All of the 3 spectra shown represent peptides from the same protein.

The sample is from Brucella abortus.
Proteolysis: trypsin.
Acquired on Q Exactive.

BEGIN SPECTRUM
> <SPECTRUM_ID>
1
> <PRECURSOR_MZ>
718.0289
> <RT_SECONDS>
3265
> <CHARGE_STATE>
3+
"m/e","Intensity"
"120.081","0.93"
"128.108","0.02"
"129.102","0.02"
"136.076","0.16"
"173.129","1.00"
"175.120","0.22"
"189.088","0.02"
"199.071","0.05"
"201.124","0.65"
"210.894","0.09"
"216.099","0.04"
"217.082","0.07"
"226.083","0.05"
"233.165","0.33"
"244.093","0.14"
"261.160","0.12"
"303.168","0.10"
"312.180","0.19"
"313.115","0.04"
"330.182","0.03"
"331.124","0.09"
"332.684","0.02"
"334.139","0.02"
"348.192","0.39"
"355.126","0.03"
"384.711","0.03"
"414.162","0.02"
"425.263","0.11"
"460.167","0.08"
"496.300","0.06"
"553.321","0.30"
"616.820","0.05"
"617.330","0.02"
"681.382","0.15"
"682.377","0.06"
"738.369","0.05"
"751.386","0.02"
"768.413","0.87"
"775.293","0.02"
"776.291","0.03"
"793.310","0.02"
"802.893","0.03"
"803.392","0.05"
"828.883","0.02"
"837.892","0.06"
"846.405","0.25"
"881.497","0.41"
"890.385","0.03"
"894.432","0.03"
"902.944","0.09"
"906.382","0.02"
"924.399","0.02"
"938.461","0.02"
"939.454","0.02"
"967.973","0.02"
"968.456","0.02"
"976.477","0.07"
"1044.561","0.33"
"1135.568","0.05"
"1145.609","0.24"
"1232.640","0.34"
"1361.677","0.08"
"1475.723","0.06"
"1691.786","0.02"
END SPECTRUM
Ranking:
  SLFLSENESTYISQGAIHR [firm, 99%]
Peak annotations: imm F (120.081); imm Y (136.076); a2 (173.129); y1 (175.120); ST internal (189.088); SE-H2O internal (199.071); b2 (201.124); SQ internal (216.099); SE internal (217.082); EN-H2O internal (226.083); LF-CO internal (233.165); EN internal (244.093); LF internal (261.160); y2 (312.180); SEN-H2O internal (313.115); b3-H2O (330.182); SEN internal (331.124); y6-NH3++ (332.684); b3 (348.192); y7++ (384.711); y3 (425.263); SENE internal (460.167); y4 (496.300); y5 (553.321); y11++ (616.820); y6 (681.382); y13++ (738.369); y7-NH3 (751.386); y7 (768.413); y14++ (802.893); y14++ iso1 (803.392); y15-NH3++ (837.892); y15++ (846.405); y8 (881.497); y16-NH3++ (894.432); y16++ (902.944); y17-NH3++ (967.973); y17++ (976.477); y9 (1044.561); y10 (1145.609); y11 (1232.640); y12 (1361.677); y13 (1475.723); y15 (1691.786)

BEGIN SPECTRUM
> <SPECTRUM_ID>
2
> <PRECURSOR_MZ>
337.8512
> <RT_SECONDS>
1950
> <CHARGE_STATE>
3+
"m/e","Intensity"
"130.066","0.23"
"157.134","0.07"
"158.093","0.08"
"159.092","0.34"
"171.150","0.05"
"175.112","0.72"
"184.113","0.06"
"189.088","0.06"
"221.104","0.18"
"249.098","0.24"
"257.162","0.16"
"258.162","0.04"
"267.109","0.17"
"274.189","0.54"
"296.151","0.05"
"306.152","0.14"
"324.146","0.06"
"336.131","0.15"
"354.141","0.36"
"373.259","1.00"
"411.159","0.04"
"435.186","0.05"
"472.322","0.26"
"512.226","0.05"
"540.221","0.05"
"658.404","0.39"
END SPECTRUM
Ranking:
  SEHWVVVR [firm, 99%]
Peak annotations: y1-NH3 (158.093); imm W (159.092); a2 (189.088); EH-H2O internal (249.098); y2-NH3 (257.162); EH internal (267.109); y2 (274.189); HW-CO internal (296.151); HW internal (324.146); b3-H2O (336.131); b3 (354.141); y3 (373.259); y4 (472.322); a4 (512.226); b4 (540.221); y5 (658.404)

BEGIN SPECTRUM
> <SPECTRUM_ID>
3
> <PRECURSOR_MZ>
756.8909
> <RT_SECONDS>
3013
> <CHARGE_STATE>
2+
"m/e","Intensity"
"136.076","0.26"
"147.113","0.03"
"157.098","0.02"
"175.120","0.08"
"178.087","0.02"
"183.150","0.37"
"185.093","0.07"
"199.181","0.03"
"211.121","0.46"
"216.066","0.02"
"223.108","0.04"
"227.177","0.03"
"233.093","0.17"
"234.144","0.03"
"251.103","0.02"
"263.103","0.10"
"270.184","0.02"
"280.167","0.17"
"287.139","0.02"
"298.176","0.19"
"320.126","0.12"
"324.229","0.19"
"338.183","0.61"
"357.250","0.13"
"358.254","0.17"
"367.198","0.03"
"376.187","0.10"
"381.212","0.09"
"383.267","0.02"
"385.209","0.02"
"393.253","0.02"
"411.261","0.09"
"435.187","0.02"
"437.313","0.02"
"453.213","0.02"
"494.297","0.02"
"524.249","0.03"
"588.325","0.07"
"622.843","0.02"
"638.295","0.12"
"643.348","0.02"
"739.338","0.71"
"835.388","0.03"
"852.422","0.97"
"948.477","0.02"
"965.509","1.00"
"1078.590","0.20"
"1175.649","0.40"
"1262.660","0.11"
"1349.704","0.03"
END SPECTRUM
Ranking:
  YSSPIIITNADYR [firm, 99%]
Peak annotations: imm Y (136.076); SP-CO internal (157.098); y1 (175.120); SP internal (185.093); II-CO internal (199.181); a2 (223.108); II internal (227.177); b2-H2O (233.093); b2 (251.103); SPI-H2O internal (280.167); SPI internal (298.176); b3-H2O (320.126); PII internal (324.229); y2 (338.183); SSPI internal (385.209); SPII internal (411.261); b4 (435.187); PIII internal (437.313); y3 (453.213); y4 (524.249); y10++ (588.325); y11-H2O++ (622.843); y5 (638.295); b6-H2O (643.348); y6 (739.338); y7-NH3 (835.388); y7 (852.422); y8-NH3 (948.477); y8 (965.509); y9 (1078.590); y10 (1175.649); y11 (1262.660); y12 (1349.704)

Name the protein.
mannose-1-phosphate guanylyltransferase (BruAb1_0561, Q57EJ2).

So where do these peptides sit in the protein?
YSSPIIITNADYR (54-66), SEHWVVVR (403-410), SLFLSENESTYISQGAIHR (421-439).

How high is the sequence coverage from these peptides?
8%, that is 40 of 474 residues.